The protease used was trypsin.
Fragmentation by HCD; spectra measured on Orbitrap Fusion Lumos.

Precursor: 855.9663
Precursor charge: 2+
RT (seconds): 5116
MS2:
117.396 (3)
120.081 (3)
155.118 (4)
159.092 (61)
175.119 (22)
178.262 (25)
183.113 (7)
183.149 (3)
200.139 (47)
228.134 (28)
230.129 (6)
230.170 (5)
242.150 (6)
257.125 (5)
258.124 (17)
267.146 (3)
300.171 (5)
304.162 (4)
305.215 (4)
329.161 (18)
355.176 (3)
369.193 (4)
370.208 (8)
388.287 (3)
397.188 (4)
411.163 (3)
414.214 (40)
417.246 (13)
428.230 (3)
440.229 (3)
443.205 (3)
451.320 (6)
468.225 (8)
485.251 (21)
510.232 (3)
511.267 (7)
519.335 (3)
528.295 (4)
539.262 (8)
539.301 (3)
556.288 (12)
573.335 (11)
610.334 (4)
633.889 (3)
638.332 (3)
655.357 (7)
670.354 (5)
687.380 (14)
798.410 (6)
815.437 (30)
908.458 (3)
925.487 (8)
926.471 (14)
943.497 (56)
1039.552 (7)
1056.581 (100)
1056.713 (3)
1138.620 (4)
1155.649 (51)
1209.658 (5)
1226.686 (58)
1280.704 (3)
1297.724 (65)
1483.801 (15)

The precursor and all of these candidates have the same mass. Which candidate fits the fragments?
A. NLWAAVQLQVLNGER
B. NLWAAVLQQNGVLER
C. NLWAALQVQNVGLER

B, which is NLWAAVLQQNGVLER.

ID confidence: secure, 99%
Assigned peaks:
m/z 1056.581: y9
m/z 1297.724: y12
m/z 159.092: immonium W
m/z 1226.686: y11
m/z 943.497: y8
m/z 1155.649: y10
m/z 200.139: a2
m/z 414.214: b3
m/z 815.437: y7
m/z 228.134: b2
m/z 175.119: y1
m/z 485.251: b4
m/z 329.161: WAA internal
m/z 258.124: WA internal
m/z 1483.801: y13
m/z 926.471: y8-NH3
m/z 687.380: y6
m/z 417.246: y3
m/z 556.288: b5
m/z 573.335: y5
m/z 370.208: LQQ internal
m/z 539.262: b5-NH3
m/z 468.225: b4-NH3
m/z 925.487: y8-H2O
m/z 655.357: b6
m/z 1039.552: y9-NH3
m/z 230.129: WA-CO internal
m/z 798.410: y7-NH3
m/z 242.150: LQ internal
m/z 300.171: LW internal
m/z 257.125: QQ internal
m/z 670.354: y6-NH3
m/z 1209.658: y11-NH3
m/z 304.162: y2
m/z 397.188: b3-NH3
m/z 528.295: a5
m/z 638.332: b6-NH3
m/z 1280.704: y12-NH3
m/z 428.230: WAAV internal